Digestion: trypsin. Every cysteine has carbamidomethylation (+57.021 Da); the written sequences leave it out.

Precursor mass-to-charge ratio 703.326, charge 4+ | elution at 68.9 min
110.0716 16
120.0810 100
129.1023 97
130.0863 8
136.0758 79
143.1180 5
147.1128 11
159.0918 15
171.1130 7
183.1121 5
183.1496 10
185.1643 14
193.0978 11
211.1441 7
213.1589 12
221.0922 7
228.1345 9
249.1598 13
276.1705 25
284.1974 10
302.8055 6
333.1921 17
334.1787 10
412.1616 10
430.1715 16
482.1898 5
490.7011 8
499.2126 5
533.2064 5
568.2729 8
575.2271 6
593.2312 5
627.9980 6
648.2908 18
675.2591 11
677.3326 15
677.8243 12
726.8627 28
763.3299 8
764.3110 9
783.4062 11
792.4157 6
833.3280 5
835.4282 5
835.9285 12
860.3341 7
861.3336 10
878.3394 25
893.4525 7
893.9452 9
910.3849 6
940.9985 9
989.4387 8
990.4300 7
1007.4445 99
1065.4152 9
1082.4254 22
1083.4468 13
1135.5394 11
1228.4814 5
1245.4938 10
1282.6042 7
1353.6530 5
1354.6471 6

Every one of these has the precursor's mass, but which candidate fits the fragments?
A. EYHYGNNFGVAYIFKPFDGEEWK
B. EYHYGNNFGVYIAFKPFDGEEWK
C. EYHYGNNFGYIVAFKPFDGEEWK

C
Matching the b and y ions to the spectrum gives 15 for A, 17 for B and 20 for C.

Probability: 0.99
Assigned peaks: {"imm(H)": 110.0716, "imm(F)": 120.0810, "y1-H2O": 129.1023, "y1-NH3": 130.0863, "imm(Y)": 136.0758, "internal VA-CO": 143.1180, "y1": 147.1128, "imm(W)": 159.0918, "internal VA": 171.1130, "internal IV-CO": 185.1643, "internal YG-CO": 193.0978, "internal IV": 213.1589, "internal YG": 221.0922, "internal FK": 276.1705, "internal IVA": 284.1974, "y2": 333.1921, "b3-H2O": 412.1616, "b3": 430.1715, "b9-NH3++": 533.2064, "y9++": 568.2729, "b4-H2O": 575.2271, "b4": 593.2312, "y5": 648.2908, "internal PFDGEE": 675.2591, "y11++": 677.3326, "y12++": 726.8627, "y6": 763.3299, "b6": 764.3110, "y13++": 783.4062, "b7-H2O": 860.3341, "b7": 878.3394, "y15++": 893.4525, "y7": 910.3849, "y8-H2O": 989.4387, "y8-NH3": 990.4300, "y8": 1007.4445, "b9-NH3": 1065.4152, "b9": 1082.4254, "y9": 1135.5394, "b10-NH3": 1228.4814, "b10": 1245.4938, "y10": 1282.6042, "y11": 1353.6530, "y11 isotope": 1354.6471}